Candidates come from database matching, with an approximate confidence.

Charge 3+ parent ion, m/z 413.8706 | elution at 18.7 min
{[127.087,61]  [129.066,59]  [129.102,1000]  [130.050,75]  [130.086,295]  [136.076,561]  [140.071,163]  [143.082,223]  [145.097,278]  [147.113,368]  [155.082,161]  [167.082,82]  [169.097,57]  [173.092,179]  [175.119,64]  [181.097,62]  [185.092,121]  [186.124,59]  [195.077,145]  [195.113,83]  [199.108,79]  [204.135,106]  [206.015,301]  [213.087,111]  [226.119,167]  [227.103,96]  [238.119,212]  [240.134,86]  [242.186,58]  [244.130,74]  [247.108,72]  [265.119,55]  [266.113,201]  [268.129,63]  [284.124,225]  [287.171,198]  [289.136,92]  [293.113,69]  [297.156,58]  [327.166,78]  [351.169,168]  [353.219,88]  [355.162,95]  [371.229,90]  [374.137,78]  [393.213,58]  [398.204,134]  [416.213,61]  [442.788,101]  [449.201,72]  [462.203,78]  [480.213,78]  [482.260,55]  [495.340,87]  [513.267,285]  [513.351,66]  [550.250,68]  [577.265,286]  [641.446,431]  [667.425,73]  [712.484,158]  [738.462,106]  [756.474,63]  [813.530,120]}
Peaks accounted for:
147.113  y1 +K
204.135  y2 +G
351.169  y3 +M(+15.99)
480.213  y4 +E
577.265  y5 +P
289.136  y5 2+
242.186  b2 +LK
371.229  b3 +E
129.102  y1-H2O
130.086  y1-NH3
186.124  y2-H2O
287.171  y3-CH4SO
416.213  y4-CH4SO
462.203  y4-H2O
513.267  y5-CH4SO
353.219  b3-H2O
374.137  int PEM(+15.99)
550.250  int KEYE
136.076  imm. Y
Likeliest peptide: LKEYEPEM(+15.99)GK - almost certain
Formula: C54H86N12O19S; Monoisotopic mass: 1238.5853 Da; Mass error: +3.8 ppm; Intensity explained: 43%; Bond coverage: 7 of 9; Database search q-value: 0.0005

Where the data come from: Sample origin: Homo sapiens. Recorded for this sample: material: organoid conditioned medium; treatment: forskolin; dose: 10 µM; time: 24 h secretion after 5 days differentiation; extract: 10 kDa filtrate, endogenous peptides. Digest: trypsin. Fragmentation: HCD; instrument: Q Exactive HF.